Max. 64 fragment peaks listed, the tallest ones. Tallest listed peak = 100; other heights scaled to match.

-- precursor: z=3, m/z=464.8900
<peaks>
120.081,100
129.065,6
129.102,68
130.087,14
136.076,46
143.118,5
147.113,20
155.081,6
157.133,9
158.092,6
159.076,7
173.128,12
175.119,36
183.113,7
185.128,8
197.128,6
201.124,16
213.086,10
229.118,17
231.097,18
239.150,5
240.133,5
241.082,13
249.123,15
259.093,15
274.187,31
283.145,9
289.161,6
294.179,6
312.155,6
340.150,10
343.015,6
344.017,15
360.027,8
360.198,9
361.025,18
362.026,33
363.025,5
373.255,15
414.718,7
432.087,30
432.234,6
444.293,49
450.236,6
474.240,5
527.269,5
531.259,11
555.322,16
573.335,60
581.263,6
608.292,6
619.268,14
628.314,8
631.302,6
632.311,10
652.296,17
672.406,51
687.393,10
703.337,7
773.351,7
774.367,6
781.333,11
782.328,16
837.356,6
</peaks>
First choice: IDAQKM[Oxidation]EEWAR
Confidence in the match: fairly confident
Mods: oxidation on M6; Chemical formula: C59H93N17O20S; Theoretical neutral mass: 1391.6503 Da; Explained intensity: 9%; Cleavages seen: 5 of 10; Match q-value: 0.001; Stretches of unproven order: I1-D2, A3-K5, W9-A10
Interpreted peaks:
y1-NH3: 158.09
y1: 175.12
a2: 201.12
b2: 229.12
y3: 432.23
b6: 703.34
y6: 837.36

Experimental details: Organism of origin: Arabidopsis thaliana. Enzyme: trypsin. Spectra were recorded on Orbitrap Exploris 480 using HCD fragmentation.